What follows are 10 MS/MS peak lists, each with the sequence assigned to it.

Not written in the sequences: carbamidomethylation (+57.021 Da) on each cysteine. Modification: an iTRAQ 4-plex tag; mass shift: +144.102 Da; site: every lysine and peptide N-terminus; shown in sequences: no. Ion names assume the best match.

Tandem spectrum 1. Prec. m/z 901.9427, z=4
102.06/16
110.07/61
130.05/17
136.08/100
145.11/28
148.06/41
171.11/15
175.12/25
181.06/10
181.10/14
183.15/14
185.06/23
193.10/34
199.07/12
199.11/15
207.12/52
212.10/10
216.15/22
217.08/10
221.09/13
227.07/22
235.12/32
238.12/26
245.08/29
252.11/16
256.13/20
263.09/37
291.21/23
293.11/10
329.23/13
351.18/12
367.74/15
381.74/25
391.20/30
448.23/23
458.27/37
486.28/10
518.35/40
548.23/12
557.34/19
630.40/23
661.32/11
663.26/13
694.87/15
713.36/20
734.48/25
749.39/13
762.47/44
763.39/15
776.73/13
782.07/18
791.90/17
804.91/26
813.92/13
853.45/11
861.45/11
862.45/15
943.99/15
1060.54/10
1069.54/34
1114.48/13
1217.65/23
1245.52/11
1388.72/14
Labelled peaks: 148.06 = y1, 263.09 = y2, 518.35 = b2, 762.47 = b4, 381.74 = b4++, 1217.65 = b8, 1388.72 = b10, 694.87 = b10++, 763.39 = b11++, 813.92 = b12++, 943.99 = b14++, 1069.54 = b16++, 713.36 = b16+++, 862.45 = b20+++, 130.05 = y1-H2O, 245.08 = y2-H2O, 804.91 = b12-H2O++, 861.45 = b13-H2O++, 1060.54 = b16-H2O++, 734.48 = a4, 171.11 = PT-CO internal, 181.10 = PT-H2O internal, 193.10 = GY-CO internal, 199.11 = PT internal, 207.12 = PH-CO internal, 212.10 = NP internal, 221.09 = GY internal, 235.12 = PH internal, 238.12 = PTG-H2O internal, 252.11 = NH internal, 256.13 = PTG internal, 293.11 = YE internal, 351.18 = HVN internal, 448.23 = NPHV internal, 548.23 = PTGYE internal, 663.26 = PTGYED internal, 102.06 = Imm-E, 110.07 = Imm-H, 136.08 = Imm-Y, 145.11 = intact tag
Peptide candidates:
#1 TKPFPWGDGNHTLFHNPHVNPLPTGYEDE (90%)
Cleavages seen: 11 of 28
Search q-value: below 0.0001
Protein: Cytochrome c oxidase subunit 6A1, mitochondrial (Cox6a1, P43024)
Organism: Mus musculus

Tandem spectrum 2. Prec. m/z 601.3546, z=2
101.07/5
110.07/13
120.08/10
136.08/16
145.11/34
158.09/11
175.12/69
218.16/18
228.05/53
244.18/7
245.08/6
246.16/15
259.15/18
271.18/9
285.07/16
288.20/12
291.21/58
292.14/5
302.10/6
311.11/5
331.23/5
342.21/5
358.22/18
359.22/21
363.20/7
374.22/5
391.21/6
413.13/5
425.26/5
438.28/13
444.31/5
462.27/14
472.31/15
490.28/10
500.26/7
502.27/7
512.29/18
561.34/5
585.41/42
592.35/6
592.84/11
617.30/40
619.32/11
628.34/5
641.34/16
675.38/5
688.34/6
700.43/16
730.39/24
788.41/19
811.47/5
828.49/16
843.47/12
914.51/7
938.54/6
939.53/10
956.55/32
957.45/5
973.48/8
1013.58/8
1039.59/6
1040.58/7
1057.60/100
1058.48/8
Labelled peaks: 175.12 = y1, 288.20 = y2, 585.41 = y5, 700.43 = y6, 828.49 = y7, 956.55 = y8, 246.16 = b1, 374.22 = b2, 502.27 = b3, 617.30 = b4, 730.39 = b5, 843.47 = b6, 914.51 = b7, 158.09 = y1-NH3, 271.18 = y2-NH3, 342.21 = y3-NH3, 811.47 = y7-NH3, 938.54 = y8-H2O, 939.53 = y8-NH3, 218.16 = a1, 592.35 = precursor-H2O++, 592.84 = precursor-NH3++, 101.07 = Imm-Q, 145.11 = intact tag
Peptide candidates:
#1 TQQDILALR (99%)
Cleavages seen: 8 of 8
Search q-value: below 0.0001
Protein: Dynein regulatory complex protein 10 (Iqcd, Q9D3V1)
Organism: Mus musculus

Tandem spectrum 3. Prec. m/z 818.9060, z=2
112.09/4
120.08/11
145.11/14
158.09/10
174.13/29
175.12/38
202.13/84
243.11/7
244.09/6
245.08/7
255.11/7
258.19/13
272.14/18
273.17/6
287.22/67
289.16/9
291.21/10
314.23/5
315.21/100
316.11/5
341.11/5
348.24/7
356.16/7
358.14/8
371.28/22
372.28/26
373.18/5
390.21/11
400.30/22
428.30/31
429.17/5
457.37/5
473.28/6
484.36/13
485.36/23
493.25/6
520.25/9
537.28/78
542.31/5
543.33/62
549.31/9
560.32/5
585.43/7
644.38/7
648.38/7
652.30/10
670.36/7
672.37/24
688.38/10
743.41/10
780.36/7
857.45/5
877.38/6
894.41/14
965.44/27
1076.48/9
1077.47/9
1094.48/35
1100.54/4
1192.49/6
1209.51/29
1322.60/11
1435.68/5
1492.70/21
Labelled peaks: 175.12 = y1, 289.16 = y2, 390.21 = y3, 537.28 = y4, 652.30 = y5, 780.36 = y6, 894.41 = y7, 965.44 = y8, 1094.48 = y9, 1209.51 = y10, 1322.60 = y11, 1435.68 = y12, 202.13 = b1, 315.21 = b2, 428.30 = b3, 543.33 = b4, 672.37 = b5, 743.41 = b6, 857.45 = b7, 1100.54 = b9, 158.09 = y1-NH3, 272.14 = y2-NH3, 373.18 = y3-NH3, 520.25 = y4-NH3, 877.38 = y7-NH3, 1076.48 = y9-H2O, 1077.47 = y9-NH3, 1192.49 = y10-NH3, 174.13 = a1, 287.22 = a2, 400.30 = a3, 644.38 = a5, 243.11 = NQ internal, 244.09 = QD internal, 245.08 = DE internal, 316.11 = DEA internal, 358.14 = NQD internal, 429.17 = ANQD internal, 112.09 = Imm-R-NH3, 120.08 = Imm-F, 145.11 = intact tag
Peptide candidates:
#1 GLIDEANQDFTNR (99%)
Cleavages seen: 12 of 12
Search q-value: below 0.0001
Protein: Fibrinogen alpha chain (Fga, E9PV24)
Organism: Mus musculus

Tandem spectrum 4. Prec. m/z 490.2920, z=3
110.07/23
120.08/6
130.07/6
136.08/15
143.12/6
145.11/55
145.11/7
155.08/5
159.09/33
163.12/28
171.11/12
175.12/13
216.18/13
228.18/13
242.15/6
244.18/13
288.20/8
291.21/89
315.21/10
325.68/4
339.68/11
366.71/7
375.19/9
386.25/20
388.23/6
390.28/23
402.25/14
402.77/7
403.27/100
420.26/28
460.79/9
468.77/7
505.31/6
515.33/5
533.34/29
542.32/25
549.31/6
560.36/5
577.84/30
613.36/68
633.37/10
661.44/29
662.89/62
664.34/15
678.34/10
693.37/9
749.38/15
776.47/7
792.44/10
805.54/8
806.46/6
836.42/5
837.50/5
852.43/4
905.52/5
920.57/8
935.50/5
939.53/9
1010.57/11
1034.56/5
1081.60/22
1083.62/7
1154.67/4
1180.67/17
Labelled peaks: 291.21 = y1, 420.26 = y2, 533.34 = y3, 805.54 = y4, 403.27 = y4++, 920.57 = y5, 460.79 = y5++, 1083.62 = y6, 542.32 = y6++, 1154.67 = y7, 577.84 = y7++, 613.36 = y8++, 244.18 = b1, 315.21 = b2, 386.25 = b3, 549.31 = b4, 664.34 = b5, 468.77 = b6++, 402.25 = y2-H2O, 515.33 = y3-H2O, 216.18 = a1, 388.23 = DK internal, 136.08 = Imm-Y, 145.11 = intact tag
Peptide candidates:
#1 VAAYDKLEK (90%)
Cleavages seen: 8 of 8
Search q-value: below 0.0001
Protein: Myosin-9 (Myh9, Q8VDD5)
Organism: Mus musculus

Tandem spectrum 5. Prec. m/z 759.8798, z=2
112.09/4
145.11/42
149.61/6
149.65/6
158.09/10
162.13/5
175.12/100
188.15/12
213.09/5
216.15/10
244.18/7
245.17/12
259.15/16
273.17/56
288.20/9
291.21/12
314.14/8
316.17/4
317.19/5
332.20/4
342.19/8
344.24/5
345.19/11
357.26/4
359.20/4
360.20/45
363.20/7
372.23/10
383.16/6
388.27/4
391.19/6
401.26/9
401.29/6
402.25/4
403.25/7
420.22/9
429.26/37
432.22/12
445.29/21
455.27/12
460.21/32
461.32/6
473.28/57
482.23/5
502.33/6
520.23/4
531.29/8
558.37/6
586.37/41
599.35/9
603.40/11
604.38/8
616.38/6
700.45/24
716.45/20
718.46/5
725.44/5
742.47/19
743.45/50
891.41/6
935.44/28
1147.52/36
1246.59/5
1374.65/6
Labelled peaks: 175.12 = y1, 391.19 = y3, 520.23 = y4, 935.44 = y8, 1147.52 = y10, 1246.59 = y11, 273.17 = b1, 372.23 = b2, 158.09 = y1-NH3, 245.17 = a1, 344.24 = a2, 314.14 = PDT internal, 112.09 = Imm-R-NH3, 145.11 = intact tag
Peptide candidates:
#1 QVPDTSVQETDR (99%)
Cleavages seen: 6 of 11
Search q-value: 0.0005
Protein: ER membrane protein complex subunit 4 (Emc4, Q9CZX9)
Organism: Mus musculus

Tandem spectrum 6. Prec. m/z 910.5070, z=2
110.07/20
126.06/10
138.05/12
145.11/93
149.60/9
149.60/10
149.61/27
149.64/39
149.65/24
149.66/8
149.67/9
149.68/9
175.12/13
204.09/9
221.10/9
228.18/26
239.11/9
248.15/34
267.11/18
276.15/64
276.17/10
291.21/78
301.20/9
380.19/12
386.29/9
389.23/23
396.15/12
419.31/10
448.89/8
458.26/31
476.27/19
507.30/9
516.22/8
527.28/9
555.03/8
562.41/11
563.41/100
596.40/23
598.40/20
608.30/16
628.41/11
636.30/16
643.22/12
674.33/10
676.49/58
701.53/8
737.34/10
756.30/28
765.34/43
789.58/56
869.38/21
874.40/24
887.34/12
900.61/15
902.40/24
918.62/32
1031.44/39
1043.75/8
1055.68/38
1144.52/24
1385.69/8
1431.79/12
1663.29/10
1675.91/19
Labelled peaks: 291.21 = y1, 563.41 = y2, 676.49 = y3, 789.58 = y4, 918.62 = y5, 1055.68 = y6, 1431.79 = y9, 276.15 = b1, 389.23 = b2, 476.27 = b3, 636.30 = b4, 765.34 = b5, 902.40 = b6, 1031.44 = b7, 516.22 = b7++, 1144.52 = b8, 900.61 = y5-H2O, 458.26 = b3-H2O, 248.15 = a1, 608.30 = a4, 737.34 = a5, 874.40 = a6, 239.11 = EH-CO internal, 267.11 = EH internal, 380.19 = HEL internal, 386.29 = LK internal, 396.15 = EHE internal, 628.41 = ELLK internal, 110.07 = Imm-H, 145.11 = intact tag
Peptide candidates:
#1 MLSCEHELLKK (99%)
Cleavages seen: 10 of 10
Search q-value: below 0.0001
Protein: Cysteine-rich secretory protein 1 (Crisp1, Q03401)
Organism: Mus musculus

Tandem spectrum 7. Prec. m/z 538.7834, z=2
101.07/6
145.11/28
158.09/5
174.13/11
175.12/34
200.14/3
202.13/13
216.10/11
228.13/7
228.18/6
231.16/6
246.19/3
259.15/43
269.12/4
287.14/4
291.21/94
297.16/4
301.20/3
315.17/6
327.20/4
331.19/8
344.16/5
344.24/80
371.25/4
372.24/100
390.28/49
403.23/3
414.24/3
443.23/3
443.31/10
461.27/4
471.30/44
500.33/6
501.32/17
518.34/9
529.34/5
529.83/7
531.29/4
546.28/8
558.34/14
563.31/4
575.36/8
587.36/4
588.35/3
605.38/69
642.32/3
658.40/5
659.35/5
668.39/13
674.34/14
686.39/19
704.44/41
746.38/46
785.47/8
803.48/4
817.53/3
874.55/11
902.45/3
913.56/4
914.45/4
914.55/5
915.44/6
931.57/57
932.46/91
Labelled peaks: 175.12 = y1, 403.23 = y3, 531.29 = y4, 659.35 = y5, 746.38 = y6, 331.19 = b1, 546.28 = b3, 674.34 = b4, 902.45 = b6, 158.09 = y1-NH3, 287.14 = y2-NH3, 642.32 = y5-NH3, 101.07 = Imm-Q, 145.11 = intact tag
Peptide candidates:
#1 WSQQVER (90%)
Cleavages seen: 5 of 6
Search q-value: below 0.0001
Protein: Transmembrane protein 41B (Tmem41b, Q8K1A5)
Organism: Mus musculus

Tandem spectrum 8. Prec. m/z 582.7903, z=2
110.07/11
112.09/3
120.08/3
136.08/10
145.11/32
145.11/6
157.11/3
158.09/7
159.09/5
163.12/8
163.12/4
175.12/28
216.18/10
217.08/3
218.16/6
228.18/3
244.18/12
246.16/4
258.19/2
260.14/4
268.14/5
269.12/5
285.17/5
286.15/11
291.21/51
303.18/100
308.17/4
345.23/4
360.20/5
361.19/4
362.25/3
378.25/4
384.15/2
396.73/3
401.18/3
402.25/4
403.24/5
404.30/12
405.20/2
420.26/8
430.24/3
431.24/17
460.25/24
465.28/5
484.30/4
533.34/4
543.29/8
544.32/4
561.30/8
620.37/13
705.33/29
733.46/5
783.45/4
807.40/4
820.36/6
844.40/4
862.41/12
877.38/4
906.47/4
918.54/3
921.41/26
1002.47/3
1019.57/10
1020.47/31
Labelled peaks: 175.12 = y1, 303.18 = y2, 705.33 = y5, 820.36 = y6, 921.41 = y7, 244.18 = b1, 345.23 = b2, 460.25 = b3, 561.30 = b4, 862.41 = b6, 157.11 = y1-H2O, 158.09 = y1-NH3, 285.17 = y2-H2O, 286.15 = y2-NH3, 401.18 = y3-NH3, 543.29 = b4-H2O, 844.40 = b6-H2O, 216.18 = a1, 217.08 = TD internal, 112.09 = Imm-R-NH3, 159.09 = Imm-W, 145.11 = intact tag
Peptide candidates:
#1 VTDTWDQR (99%)
Cleavages seen: 6 of 7
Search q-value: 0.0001
Protein: Dynein, axonemal, heavy chain 6 (Dnah6, E9Q0B6)
Organism: Mus musculus

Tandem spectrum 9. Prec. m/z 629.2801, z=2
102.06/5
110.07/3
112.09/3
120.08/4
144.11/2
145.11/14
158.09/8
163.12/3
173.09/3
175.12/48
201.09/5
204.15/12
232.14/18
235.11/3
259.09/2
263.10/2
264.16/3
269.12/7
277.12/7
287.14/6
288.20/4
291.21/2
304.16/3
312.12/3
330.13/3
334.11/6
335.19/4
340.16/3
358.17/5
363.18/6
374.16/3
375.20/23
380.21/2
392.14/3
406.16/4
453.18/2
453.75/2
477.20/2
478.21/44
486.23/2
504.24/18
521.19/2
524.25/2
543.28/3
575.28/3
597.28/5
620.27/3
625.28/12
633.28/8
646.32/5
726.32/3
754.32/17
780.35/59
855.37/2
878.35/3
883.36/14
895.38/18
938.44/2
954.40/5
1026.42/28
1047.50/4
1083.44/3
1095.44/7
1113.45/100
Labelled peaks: 175.12 = y1, 304.16 = y2, 375.20 = y3, 504.24 = y4, 633.28 = y5, 780.35 = y6, 895.38 = y7, 1026.42 = y8, 232.14 = b1, 363.18 = b2, 478.21 = b3, 625.28 = b4, 754.32 = b5, 883.36 = b6, 954.40 = b7, 1083.44 = b8, 158.09 = y1-NH3, 287.14 = y2-NH3, 358.17 = y3-NH3, 486.23 = y4-H2O, 878.35 = y7-NH3, 204.15 = a1, 335.19 = a2, 597.28 = a4, 726.32 = a5, 855.37 = a6, 620.27 = precursor-H2O++, 173.09 = EA-CO internal, 201.09 = EA internal, 235.11 = DF-CO internal, 259.09 = EE internal, 263.10 = DF internal, 277.12 = FE internal, 312.12 = EEA-H2O internal, 330.13 = EEA internal, 392.14 = DFE internal, 406.16 = FEE internal, 521.19 = DFEE internal, 102.06 = Imm-E, 112.09 = Imm-R-NH3, 120.08 = Imm-F, 145.11 = intact tag
Peptide candidates:
#1 SMDFEEAER (99%)
Cleavages seen: 8 of 8
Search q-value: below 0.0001
Protein: Thioredoxin-like protein 1 (Txnl1, Q8CDN6)
Organism: Mus musculus

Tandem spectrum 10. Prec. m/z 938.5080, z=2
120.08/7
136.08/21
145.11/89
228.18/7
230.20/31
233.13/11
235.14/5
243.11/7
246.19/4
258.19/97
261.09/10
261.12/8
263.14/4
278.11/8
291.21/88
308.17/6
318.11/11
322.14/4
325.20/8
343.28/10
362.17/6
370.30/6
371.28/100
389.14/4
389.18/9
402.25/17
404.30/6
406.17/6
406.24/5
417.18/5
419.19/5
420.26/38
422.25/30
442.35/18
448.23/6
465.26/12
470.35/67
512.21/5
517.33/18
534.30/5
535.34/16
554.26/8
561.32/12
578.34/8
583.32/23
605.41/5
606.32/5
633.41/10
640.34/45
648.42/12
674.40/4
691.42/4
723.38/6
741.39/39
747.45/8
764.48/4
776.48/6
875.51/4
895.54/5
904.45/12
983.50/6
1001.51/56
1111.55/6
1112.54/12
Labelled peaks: 291.21 = y1, 420.26 = y2, 583.32 = y3, 640.34 = y4, 741.39 = y5, 904.45 = y6, 1001.51 = y7, 258.19 = b1, 371.28 = b2, 470.35 = b3, 633.41 = b4, 747.45 = b5, 875.51 = b6, 402.25 = y2-H2O, 723.38 = y5-H2O, 983.50 = y7-H2O, 1111.55 = y8-H2O, 1112.54 = y8-NH3, 230.20 = a1, 343.28 = a2, 442.35 = a3, 605.41 = a4, 233.13 = PY-CO internal, 235.14 = VY-CO internal, 243.11 = NQ internal, 261.12 = PY internal, 263.14 = VY internal, 278.11 = YN internal, 322.14 = YTG internal, 362.17 = PYT internal, 389.18 = QPY internal, 406.17 = YNQ internal, 419.19 = PYTG internal, 136.08 = Imm-Y, 145.11 = intact tag
Peptide candidates:
#1 IIVYNQPYTGYEK (99%)
Cleavages seen: 12 of 12
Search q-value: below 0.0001
Protein: Carboxypeptidase Q (Cpq, Q9WVJ3)
Organism: Mus musculus

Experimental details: The sample was obtained from Mus musculus. The protein sample was treated with trypsin for digestion. Spectra were acquired on Q Exactive.